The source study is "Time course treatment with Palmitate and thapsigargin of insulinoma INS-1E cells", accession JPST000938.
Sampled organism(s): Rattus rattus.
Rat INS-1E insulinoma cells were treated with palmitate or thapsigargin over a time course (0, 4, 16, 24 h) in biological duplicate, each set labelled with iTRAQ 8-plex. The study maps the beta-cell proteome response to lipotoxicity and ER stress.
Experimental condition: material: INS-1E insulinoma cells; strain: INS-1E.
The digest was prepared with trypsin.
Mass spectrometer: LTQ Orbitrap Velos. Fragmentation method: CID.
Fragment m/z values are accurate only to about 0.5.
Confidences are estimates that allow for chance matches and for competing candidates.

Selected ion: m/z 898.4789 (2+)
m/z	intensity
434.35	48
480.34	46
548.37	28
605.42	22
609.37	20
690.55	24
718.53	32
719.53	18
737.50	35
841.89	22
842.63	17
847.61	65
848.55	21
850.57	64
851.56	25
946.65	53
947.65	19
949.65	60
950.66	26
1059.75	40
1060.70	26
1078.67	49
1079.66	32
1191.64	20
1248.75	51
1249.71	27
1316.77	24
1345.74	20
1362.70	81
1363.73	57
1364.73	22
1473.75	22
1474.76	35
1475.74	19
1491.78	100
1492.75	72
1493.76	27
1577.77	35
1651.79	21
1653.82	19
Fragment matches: 434.35 b1; 480.34 y4; 548.37 b2; 605.42 b3; 609.37 y5; 690.55 a4; 718.53 b4; 719.53 b4+i; 737.50 y6; 847.61 b5; 848.55 b5+i; 850.57 y7; 851.56 y7+i; 946.65 b6; 947.65 b6+i; 949.65 y8; 950.66 y8+i; 1059.75 b7; 1078.67 y9; 1079.66 y9+i; 1191.64 y10; 1248.75 y11; 1249.71 y11+i; 1316.77 b9; 1345.74 y12-NH3; 1362.70 y12; 1363.73 y12+i
Rank 1: (itraq8)-ENGLEVLQEAFSR 99%
PTMs: an iTRAQ 8-plex tag on the N-terminus | Theoretical neutral mass: 1794.9419 Da | Intensity explained: 70% | Neutral mass: 1794.943 Da